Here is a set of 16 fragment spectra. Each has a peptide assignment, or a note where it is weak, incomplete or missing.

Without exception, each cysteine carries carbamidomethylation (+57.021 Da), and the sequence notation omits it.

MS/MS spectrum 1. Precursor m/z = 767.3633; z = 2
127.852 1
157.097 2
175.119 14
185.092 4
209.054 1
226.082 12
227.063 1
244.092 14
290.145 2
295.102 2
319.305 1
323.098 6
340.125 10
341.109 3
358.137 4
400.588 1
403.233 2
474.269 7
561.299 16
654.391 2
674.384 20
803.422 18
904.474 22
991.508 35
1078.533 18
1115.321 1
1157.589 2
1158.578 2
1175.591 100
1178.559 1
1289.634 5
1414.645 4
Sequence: ENNPSSTELSALDR selected as M+1 [0.99]
Elemental formula: C61H101N19O27
Protein: Chromosome-associated kinesin KIF4 isoform X1 (LOC113498753, A0A7E5W251)
Protein positions: 1088-1101
Residues the ladder does not order: E1-N2
Peak identities: 1175.591 = y11, 991.508 = y9, 904.474 = y8, 674.384 = y6, 1078.533 = y10, 803.422 = y7, 561.299 = y5, 244.092 = b2, 175.119 = y1, 226.082 = b2-H2O, 340.125 = b3-H2O, 474.269 = y4, 1289.634 = y12, 358.137 = b3, 185.092 = int(PS), 341.109 = b3-NH3, 290.145 = y2, 157.097 = int(PS-CO), 1157.589 = y11-H2O, 403.233 = y3, 1158.578 = y11-NH3, 227.063 = b2-NH3

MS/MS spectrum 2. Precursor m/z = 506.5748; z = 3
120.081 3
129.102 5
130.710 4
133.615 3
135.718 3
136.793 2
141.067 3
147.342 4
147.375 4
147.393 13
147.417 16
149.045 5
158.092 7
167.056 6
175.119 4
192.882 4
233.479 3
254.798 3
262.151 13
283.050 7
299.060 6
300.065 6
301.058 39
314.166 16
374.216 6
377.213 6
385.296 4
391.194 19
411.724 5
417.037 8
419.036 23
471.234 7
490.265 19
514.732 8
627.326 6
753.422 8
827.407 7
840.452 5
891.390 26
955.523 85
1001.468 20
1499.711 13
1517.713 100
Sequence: AAGRN[+0.9840]SFADHVESR [0.85] or something unlisted [0.15]
Elemental formula: C62H96N22O23
Protein: Gem-associated protein 5-like (LOC113507272, A0A7E5WYK4)
Protein positions: 1204-1217
Residues the ladder does not order: A1-N5, S6-D9
Peak identities: 1517.713 = precursor, 891.390 = b9, 490.265 = y4, 391.194 = y3, 314.166 = y5 2+, 262.151 = y2, 514.732 = b10 2+, 158.092 = y1-NH3, 471.234 = b5, 627.326 = y5, 175.119 = y1, 120.081 = immonium F

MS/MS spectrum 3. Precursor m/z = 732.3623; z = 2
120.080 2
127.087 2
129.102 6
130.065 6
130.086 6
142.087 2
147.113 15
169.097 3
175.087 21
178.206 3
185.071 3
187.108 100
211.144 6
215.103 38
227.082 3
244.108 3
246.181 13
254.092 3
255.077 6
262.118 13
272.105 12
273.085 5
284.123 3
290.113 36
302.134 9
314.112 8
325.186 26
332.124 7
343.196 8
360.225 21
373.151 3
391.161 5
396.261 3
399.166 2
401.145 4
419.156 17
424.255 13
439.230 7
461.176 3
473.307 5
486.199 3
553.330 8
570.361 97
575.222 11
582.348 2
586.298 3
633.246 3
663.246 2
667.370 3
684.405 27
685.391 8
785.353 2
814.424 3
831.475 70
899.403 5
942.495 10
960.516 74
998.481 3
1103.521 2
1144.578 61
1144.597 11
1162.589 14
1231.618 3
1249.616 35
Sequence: DVSW[+15.9949]EFNPLNVK [0.90]
Elemental formula: C67H98N16O21
Residues the ladder does not order: D1-V2
Peak identities: 187.108 = a2, 570.361 = y5, 960.516 = y8, 831.475 = y7, 1144.578 = y9-H2O, 215.103 = b2, 290.113 = int(SW[+15.9949]), 1249.616 = y10, 684.405 = y6, 325.186 = int(NPL), 360.225 = y3, 419.156 = int(SW[+15.9949]E), 147.113 = y1, 1162.589 = y9, 262.118 = int(FN), 424.255 = int(PLNV), 246.181 = y2, 272.105 = int(SW[+15.9949]-H2O), 302.134 = b3, 314.112 = int(W[+15.9949]E-H2O), 343.196 = y3-NH3, 553.330 = y5-NH3, 439.230 = int(NPLN), 332.124 = int(W[+15.9949]E), 130.086 = y1-NH3, 211.144 = int(PL), 129.102 = y1-H2O, 473.307 = y4, 391.161 = int(EFN), 401.145 = int(SW[+15.9949]E-H2O), 486.199 = b4-H2O, 633.246 = b5, 284.123 = b3-H2O, 373.151 = int(EFN-H2O), 1231.618 = y10-H2O, 120.080 = immonium F

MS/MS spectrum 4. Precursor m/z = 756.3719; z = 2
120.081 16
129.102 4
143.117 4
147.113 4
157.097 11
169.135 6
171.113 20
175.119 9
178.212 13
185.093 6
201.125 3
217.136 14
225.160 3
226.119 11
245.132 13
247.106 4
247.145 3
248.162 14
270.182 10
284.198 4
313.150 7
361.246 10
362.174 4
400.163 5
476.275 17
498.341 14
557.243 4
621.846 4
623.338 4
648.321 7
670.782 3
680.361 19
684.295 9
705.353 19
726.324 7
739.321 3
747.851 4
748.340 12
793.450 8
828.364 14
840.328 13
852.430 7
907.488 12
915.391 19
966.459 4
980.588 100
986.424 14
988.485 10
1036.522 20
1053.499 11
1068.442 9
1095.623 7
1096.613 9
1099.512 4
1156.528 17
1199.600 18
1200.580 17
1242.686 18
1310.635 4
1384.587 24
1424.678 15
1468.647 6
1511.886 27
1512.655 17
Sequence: SPQYENLGFN[+0.9840]LTK [0.99]
Elemental formula: C68H102N16O23
Protein: Cytosolic purine 5'-nucleotidase isoform X1 (LOC113497953, A0A7E5VZ43)
Protein positions: 116-128
Residues the ladder does not order: none
Peak identities: 1036.522 = y9, 680.361 = y6, 1199.600 = y10, 476.275 = y4, 120.081 = immonium F, 1424.678 = y12, 248.162 = y2, 907.488 = y8, 157.097 = a2, 361.246 = y3, 793.450 = y7, 313.150 = b3, 185.093 = b2, 1310.635 = y11-NH3, 623.338 = y5, 747.851 = precursor-NH3 2+, 129.102 = y1-H2O, 147.113 = y1

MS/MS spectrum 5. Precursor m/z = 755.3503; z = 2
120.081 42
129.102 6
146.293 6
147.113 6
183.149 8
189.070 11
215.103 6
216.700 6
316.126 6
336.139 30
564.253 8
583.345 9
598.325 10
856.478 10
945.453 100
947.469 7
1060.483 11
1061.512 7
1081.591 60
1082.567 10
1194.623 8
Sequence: MGFLDPSAAEDDLK selected as M+1 [0.85] or something unlisted [0.15]
Elemental formula: C65H101N15O24S
Protein: DNA replication complex GINS protein PSF3 (LOC113494736, A0A7E5VLB7)
Protein positions: 31-44
Residues the ladder does not order: M1-G2, P6-L13
Peak identities: 945.453 = y9, 120.081 = immonium F, 336.139 = b3, 1060.483 = y10, 189.070 = b2, 564.253 = b5, 129.102 = y1-H2O, 147.113 = y1

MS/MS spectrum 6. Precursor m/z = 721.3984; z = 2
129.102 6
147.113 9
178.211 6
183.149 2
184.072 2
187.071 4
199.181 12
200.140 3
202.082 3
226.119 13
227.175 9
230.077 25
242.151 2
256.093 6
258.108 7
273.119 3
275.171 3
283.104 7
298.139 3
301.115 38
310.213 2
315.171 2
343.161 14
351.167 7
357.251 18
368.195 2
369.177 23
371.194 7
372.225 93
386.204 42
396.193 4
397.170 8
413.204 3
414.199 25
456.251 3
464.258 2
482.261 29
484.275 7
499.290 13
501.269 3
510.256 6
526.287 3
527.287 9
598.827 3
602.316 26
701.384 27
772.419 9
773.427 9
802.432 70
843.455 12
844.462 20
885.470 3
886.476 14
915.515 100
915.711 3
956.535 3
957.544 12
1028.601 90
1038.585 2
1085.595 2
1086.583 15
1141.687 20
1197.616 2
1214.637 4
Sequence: AN[+0.9840]NIIITVTEPQK [0.98]
Elemental formula: C63H108N16O22
Protein: Sorting nexin-2 isoform X1 (LOC113504885, A0A7E5WRC0)
Protein positions: 74-86
Residues the ladder does not order: A1-N2
Peak identities: 915.515 = y8, 372.225 = y3, 1028.601 = y9, 802.432 = y7, 386.204 = a4, 301.115 = b3, 701.384 = y6, 602.316 = y5, 230.077 = int(N[+0.9840]N), 414.199 = b4, 1141.687 = y10, 343.161 = int(N[+0.9840]NI), 499.290 = a5, 226.119 = int(PQ), 199.181 = int(II-CO), 227.175 = int(II), 527.287 = b5, 147.113 = y1, 397.170 = b4-NH3, 283.104 = b3-H2O, 510.256 = b5-NH3, 129.102 = y1-H2O, 187.071 = b2, 396.193 = b4-H2O, 273.119 = a3, 275.171 = y2, 501.269 = y4, 202.082 = int(N[+0.9840]N-CO)

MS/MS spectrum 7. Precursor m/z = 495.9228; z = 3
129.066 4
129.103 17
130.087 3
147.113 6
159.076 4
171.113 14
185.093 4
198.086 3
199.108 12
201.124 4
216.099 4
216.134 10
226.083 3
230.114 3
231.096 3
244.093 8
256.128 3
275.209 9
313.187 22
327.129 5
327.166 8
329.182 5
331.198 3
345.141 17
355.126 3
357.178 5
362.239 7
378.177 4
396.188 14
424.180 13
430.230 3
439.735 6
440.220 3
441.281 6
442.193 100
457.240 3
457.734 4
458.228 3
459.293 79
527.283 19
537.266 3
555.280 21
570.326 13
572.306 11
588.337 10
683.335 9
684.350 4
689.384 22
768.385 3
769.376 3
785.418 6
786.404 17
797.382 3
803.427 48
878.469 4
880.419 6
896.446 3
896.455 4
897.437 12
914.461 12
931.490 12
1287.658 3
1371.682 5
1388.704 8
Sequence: PTGADIQNTEPSKK [0.99]
Elemental formula: C62H104N18O24
Protein: Saccharopine dehydrogenase-like oxidoreductase (LOC113496382, A0A7E5VSQ4)
Protein positions: 341-354
Residues the ladder does not order: none
Peak identities: 442.193 = b5, 459.293 = y4, 803.427 = y7, 689.384 = y6, 313.187 = int(PSK), 555.280 = b6, 527.283 = a6, 129.103 = y1-H2O, 345.141 = int(NTE), 786.404 = y7-NH3, 171.113 = a2, 570.326 = y5-H2O, 424.180 = b5-H2O, 931.490 = y8, 199.108 = b2, 914.461 = y8-NH3, 588.337 = y5, 216.134 = int(SK), 683.335 = b7, 275.209 = y2, 327.166 = b4, 244.093 = int(GAD), 1388.704 = y13, 362.239 = y3, 441.281 = y4-H2O, 880.419 = b9-H2O, 147.113 = y1, 785.418 = y7-H2O, 1371.682 = y13-NH3, 357.178 = int(DIQ), 327.129 = int(NTE-H2O), 129.066 = int(GA), 159.076 = int(TG), 457.734 = y8-NH3 2+, 185.093 = int(PS), 216.099 = int(NT), 130.087 = y1-NH3, 230.114 = int(TGA), 1287.658 = y12, 457.240 = y8-H2O 2+, 198.086 = int(NT-H2O), 537.266 = b6-H2O, 256.128 = b3, 797.382 = b8, 231.096 = int(TE)

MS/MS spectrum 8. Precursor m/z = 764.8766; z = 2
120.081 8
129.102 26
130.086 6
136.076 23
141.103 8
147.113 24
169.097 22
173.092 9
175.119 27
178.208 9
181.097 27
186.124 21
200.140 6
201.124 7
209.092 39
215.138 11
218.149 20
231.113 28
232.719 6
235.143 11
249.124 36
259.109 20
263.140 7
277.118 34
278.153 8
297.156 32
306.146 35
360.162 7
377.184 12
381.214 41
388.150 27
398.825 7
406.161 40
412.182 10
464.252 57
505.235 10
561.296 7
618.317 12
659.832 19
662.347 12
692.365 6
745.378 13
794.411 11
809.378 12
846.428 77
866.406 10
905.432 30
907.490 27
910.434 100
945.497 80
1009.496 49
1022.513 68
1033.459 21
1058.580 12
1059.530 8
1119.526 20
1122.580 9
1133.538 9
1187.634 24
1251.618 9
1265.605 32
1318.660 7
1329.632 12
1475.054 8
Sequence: EFEIVTM[+15.9949]TTLGDR selected as M+1 [0.99]
Elemental formula: C65H106N16O24S
Protein: hydroxymethylbilane synthase (LOC113505143, A0A7E5WRT1)
Protein positions: 38-50
Residues the ladder does not order: E1-F2, T9-D12
Peak identities: 910.434 = y8, 945.497 = y9-CH4SO, 846.428 = y8-CH4SO, 1009.496 = y9, 406.161 = b3, 249.124 = a2, 277.118 = b2, 388.150 = b3-H2O, 175.119 = y1, 1187.634 = y11-CH4SO, 259.109 = b2-H2O, 745.378 = y7-CH4SO, 809.378 = y7, 662.347 = y6, 1058.580 = y10-CH4SO, 618.317 = b5, 866.406 = b7, 1251.618 = y11, 1122.580 = y10, 120.081 = immonium F, 561.296 = y5

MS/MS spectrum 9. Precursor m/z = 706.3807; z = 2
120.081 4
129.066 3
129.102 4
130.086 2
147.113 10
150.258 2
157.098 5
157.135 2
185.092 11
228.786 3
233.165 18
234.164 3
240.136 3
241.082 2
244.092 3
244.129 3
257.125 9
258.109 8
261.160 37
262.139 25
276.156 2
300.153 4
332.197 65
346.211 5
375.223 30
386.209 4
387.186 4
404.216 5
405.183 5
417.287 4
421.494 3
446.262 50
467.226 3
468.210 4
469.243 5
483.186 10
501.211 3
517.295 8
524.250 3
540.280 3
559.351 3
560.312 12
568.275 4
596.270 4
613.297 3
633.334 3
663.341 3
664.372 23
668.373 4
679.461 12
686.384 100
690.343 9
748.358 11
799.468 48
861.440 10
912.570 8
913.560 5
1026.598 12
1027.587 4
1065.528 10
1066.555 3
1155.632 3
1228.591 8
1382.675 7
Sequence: GAQQ[+0.9840]NIIPAATGAAK [0.45] or GAQ[+0.9840]QNIIPAATGAAK [0.40] or GAQQN[+0.9840]IIPAATGAAK [0.15]
The site of the modification is ambiguous.
Peak identities (top candidate): 686.384 = y8, 799.468 = y9, 1026.598 = y11, 147.113 = y1, 483.186 = b5-NH3, 257.125 = b3, 346.211 = y4, 469.243 = int(PAATGA), 668.373 = y8-H2O, 129.102 = y1-H2O, 596.270 = b6-NH3, 1155.632 = y12, 1066.555 = b11, 240.136 = int(PAA), 613.297 = b6, 129.066 = b2, 244.129 = int(AAT), 130.086 = y1-NH3

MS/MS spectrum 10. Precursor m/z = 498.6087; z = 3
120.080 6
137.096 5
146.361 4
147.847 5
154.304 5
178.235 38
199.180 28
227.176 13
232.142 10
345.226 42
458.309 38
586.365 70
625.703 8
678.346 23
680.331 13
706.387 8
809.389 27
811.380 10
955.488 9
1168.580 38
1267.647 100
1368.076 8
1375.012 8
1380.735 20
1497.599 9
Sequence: LLVQSDMVGAIIGR and a sodium ion in place of a proton (+21.982 Da), position not fixed by the fragments [0.90]
Peak identities: 1267.647 = y12, 586.365 = y6, 345.226 = y3, 458.309 = y4, 1168.580 = y11, 199.180 = a2, 809.389 = b7, 678.346 = b6, 1380.735 = y13, 227.176 = b2, 232.142 = y2

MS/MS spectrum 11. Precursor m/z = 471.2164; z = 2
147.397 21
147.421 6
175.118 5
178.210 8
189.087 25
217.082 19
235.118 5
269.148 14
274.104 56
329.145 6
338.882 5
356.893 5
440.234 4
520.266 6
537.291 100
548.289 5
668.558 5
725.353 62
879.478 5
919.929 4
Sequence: SEGMPHQR [0.99]
Elemental formula: C37H60N14O13S
Protein: Serine hydroxymethyltransferase (LOC113491873, A0A7E5V9B9)
Protein positions: 109-116
Residues the ladder does not order: S1-E2, H6-Q7
Peak identities: 537.291 = y4, 725.353 = y6, 274.104 = b3, 189.087 = a2, 217.082 = b2, 269.148 = y4 2+, 520.266 = y4-NH3, 175.118 = y1, 235.118 = int(PH), 440.234 = y3

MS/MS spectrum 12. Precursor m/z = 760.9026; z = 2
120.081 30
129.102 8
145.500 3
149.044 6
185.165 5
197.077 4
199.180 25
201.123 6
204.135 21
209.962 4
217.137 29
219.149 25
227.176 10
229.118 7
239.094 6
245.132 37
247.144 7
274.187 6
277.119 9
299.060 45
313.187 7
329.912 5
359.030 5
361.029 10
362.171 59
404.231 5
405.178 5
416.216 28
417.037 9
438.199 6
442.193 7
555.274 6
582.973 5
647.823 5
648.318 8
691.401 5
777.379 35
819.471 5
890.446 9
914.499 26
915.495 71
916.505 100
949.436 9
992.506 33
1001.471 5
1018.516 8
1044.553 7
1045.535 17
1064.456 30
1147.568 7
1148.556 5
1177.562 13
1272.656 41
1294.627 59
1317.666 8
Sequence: LLFEQIPEIPDGK with a sodium ion in place of a proton (+21.982 Da); the site is not settled [0.90]
Peak identities: 1294.627 = y11, 362.171 = int(IPE[+21.9819]), 777.379 = y7, 992.506 = b8, 120.081 = immonium F, 416.216 = y4, 199.180 = a2, 204.135 = y2, 227.176 = b2, 890.446 = y8, 129.102 = y1-H2O, 1018.516 = y9, 1317.666 = b11, 1147.568 = y10, 405.178 = int(FEQ), 647.823 = y11 2+

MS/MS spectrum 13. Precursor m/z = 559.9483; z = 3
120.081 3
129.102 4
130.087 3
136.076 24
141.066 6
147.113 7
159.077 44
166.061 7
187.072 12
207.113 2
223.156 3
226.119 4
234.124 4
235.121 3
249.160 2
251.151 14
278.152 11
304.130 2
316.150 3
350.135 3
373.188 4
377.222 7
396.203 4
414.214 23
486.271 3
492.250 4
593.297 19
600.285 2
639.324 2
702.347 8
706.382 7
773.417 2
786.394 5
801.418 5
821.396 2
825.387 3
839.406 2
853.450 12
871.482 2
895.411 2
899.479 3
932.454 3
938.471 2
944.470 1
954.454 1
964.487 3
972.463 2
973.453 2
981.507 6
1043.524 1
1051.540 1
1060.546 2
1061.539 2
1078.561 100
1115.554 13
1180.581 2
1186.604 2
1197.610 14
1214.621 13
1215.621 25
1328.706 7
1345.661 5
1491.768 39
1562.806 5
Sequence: DAYIHPQFITDVMK [0.99]
Elemental formula: C77H116N18O22S
Residues the ladder does not order: none
Peak identities: 1078.561 = y9, 159.077 = a2, 1491.768 = y12, 1215.621 = y10, 136.076 = immonium Y, 414.214 = int(YIH), 593.297 = y5, 251.151 = int(IH), 1197.610 = y10-H2O, 853.450 = y7, 187.072 = b2, 278.152 = y2, 702.347 = int(PQFITD), 1328.706 = y11, 706.382 = y6, 147.113 = y1, 377.222 = y3, 981.507 = y8, 1562.806 = y13, 226.119 = int(PQ), 492.250 = y4, 373.188 = int(PQF), 129.102 = y1-H2O, 120.081 = immonium F, 223.156 = int(IH-CO), 964.487 = y8-NH3, 130.087 = y1-NH3, 825.387 = b7, 235.121 = int(HP), 486.271 = int(PQFI), 350.135 = b3, 316.150 = int(TDV), 1061.539 = y9-NH3, 972.463 = b8, 600.285 = b5, 1060.546 = y9-H2O, 944.470 = a8, 954.454 = b8-H2O

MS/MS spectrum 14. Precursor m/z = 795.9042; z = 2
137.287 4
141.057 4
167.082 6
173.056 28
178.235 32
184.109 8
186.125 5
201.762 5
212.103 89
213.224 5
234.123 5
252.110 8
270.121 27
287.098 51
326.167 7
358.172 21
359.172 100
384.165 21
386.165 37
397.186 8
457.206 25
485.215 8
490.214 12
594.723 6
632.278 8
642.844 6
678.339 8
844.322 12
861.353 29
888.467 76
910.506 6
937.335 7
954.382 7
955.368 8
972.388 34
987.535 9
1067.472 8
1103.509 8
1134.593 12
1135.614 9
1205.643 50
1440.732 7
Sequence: [+43.0058]-ENVAFVPIDVTSEK [0.90]
Elemental formula: C70H111N17O25
Protein: 3-hydroxyacyl-CoA dehydrogenase type-2 (LOC113494026, A0A7E5VID2)
Protein positions: 50-63
Residues the ladder does not order: P7-I8, D9-K14
Peak identities: 888.467 = y8, 287.098 = b2, 1205.643 = y11, 386.165 = b3, 173.056 = b1, 457.206 = b4, 358.172 = a3, 1134.593 = y10, 987.535 = y9, 678.339 = y6

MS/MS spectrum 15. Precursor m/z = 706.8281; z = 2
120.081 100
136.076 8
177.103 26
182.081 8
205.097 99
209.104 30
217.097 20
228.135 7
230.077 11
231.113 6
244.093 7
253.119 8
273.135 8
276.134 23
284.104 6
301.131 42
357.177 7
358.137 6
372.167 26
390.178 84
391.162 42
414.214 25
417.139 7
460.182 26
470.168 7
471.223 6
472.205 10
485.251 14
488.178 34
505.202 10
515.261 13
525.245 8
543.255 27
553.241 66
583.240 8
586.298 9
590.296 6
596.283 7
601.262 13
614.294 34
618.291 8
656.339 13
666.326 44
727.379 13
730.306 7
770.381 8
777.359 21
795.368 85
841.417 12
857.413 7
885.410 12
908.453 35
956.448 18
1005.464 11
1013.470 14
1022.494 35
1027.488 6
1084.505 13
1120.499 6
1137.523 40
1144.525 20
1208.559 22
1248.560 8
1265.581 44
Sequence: FGADNLEIYHAY [0.99]
Elemental formula: C66H89N15O20
Protein: thioredoxin-disulfide reductase (NADPH) (LOC113504568, A0A7E5WPX5)
Protein positions: 427-438
Residues the ladder does not order: none
Peak identities: 120.081 = immonium F, 205.097 = b2, 795.368 = y6, 390.178 = y3, 553.241 = y4, 666.326 = y5, 1265.581 = y11, 391.162 = b4, 301.131 = int(YH), 1137.523 = y9, 1022.494 = y8, 908.453 = y7, 488.178 = b5-NH3, 209.104 = int(HA), 543.255 = int(EIYH), 372.167 = y3-H2O, 177.103 = a2, 414.214 = int(IYH), 276.134 = b3, 1208.559 = y10, 777.359 = y6-H2O, 485.251 = int(IYHA), 601.262 = b6-NH3, 1005.464 = b9-H2O, 230.077 = int(DN), 472.205 = int(DNLE), 505.202 = b5, 1248.560 = y11-NH3, 182.081 = y1, 618.291 = b6, 253.119 = y2, 136.076 = immonium Y, 273.135 = int(YH-CO), 228.135 = int(NL), 730.306 = b7-NH3, 244.093 = int(GAD), 357.177 = int(NLE), 1120.499 = y9-NH3, 590.296 = a6, 358.137 = int(GADN)

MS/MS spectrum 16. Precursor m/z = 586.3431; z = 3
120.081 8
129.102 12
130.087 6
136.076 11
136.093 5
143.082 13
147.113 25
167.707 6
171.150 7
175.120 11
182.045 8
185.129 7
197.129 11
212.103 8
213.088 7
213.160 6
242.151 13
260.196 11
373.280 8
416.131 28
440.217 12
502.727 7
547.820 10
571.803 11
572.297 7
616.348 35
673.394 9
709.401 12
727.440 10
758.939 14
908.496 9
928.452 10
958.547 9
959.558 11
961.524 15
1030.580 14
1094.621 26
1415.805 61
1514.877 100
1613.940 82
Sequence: AAVVALHHEQLVDLLK selected as M+1 [0.99]
Elemental formula: C80H134N22O22
Residues the ladder does not order: A5-L6, H8-D13
Peak identities: 1514.877 = y13, 1613.940 = y14, 1415.805 = y12, 616.348 = y10 2+, 1094.621 = y9, 147.113 = y1, 143.082 = b2, 242.151 = b3, 129.102 = y1-H2O, 260.196 = y2, 547.820 = y9 2+, 373.280 = y3, 185.129 = int(AL), 213.160 = int(LV), 130.087 = y1-NH3

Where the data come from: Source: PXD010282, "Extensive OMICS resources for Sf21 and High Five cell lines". Species in the dataset: Spodoptera frugiperda and Trichoplusia ni. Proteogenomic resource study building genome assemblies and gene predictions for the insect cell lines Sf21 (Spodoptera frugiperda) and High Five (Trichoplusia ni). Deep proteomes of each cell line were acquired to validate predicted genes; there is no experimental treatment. The peptides result from digestion with trypsin. Charge deconvolution was applied to those fragments whose charge was readable.